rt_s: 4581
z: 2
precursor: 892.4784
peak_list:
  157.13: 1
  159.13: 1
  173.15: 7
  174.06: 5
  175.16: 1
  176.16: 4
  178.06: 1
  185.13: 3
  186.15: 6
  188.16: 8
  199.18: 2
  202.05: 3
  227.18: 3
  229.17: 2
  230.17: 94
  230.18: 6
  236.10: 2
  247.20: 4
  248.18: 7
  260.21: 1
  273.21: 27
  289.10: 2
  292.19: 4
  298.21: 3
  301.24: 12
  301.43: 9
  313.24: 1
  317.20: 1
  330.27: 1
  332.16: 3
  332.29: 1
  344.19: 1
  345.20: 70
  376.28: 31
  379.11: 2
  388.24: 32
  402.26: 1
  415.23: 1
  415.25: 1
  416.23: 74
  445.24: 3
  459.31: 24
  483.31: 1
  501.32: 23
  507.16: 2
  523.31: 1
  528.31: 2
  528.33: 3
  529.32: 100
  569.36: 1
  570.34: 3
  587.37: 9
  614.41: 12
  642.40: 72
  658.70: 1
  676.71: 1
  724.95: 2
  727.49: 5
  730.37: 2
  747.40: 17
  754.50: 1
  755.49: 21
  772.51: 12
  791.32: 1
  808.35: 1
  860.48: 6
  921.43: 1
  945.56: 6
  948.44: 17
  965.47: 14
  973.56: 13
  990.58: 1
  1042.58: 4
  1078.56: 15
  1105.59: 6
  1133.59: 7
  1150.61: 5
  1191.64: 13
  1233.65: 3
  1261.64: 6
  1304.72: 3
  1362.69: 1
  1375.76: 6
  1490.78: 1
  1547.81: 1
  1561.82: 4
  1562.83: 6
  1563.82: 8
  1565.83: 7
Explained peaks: y1 376.28; y2 523.31; b1 345.20; b2 416.23; b3 529.32; b4 642.40; b5 755.49; b6 973.56; b7 1133.59; b8 1261.64; y2-CH4SO 459.31; y3-CH4SO 587.37; y4-CH4SO 747.40; y5-CH4SO 965.47; y6-CH4SO 1078.56; y7-CH4SO 1191.64; y8-CH4SO 1304.72; y9-CH4SO 1375.76; a1 317.20; a2 388.24; a3 501.32; a4 614.41; a5 727.49; a6 945.56; a7 1105.59; a8 1233.65; prec-CH4SO++ 860.48; internal AL-CO 157.13; internal AL 185.13; internal LL-CO 199.18; internal LL 227.18; internal C(cam)Q 289.10; internal ALL 298.21; internal LW(diox) 332.16; internal W(diox)C(cam) 379.11; internal LLW(diox) 445.24; internal W(diox)C(cam)Q 507.16; cleaved tag 230.17
Sequence: (tmt)-DALLLW(diox)C(cam)QM(ox)K(tmt) (confidence 90%)
PTMs: a TMT 6/10/11-plex tag on the N-terminus, dioxidation on W6, carbamidomethylation on C7, oxidation on M9 and a TMT 6/10/11-plex tag on K10
Elemental formula: C73[13C]8H132N16[15N]2O22S2
Calculated mass: 1782.9414 Da
Precursor error: +0.5 ppm
Cleavages seen: 9 of 9
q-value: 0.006
Residues whose order the peaks leave open: none

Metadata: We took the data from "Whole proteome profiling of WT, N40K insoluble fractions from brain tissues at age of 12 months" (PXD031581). Sample from Mus musculus. Recorded for this sample: run type: fraction series; material: hippocampus; time: 12 months of age; extract: RIPA-insoluble fraction (8 M urea, 2% SDS); tmt mix: wild type and N40K transgenic; fraction: 34. Proteolytic enzyme: trypsin. Fragmentation: HCD; instrument: Q Exactive HF.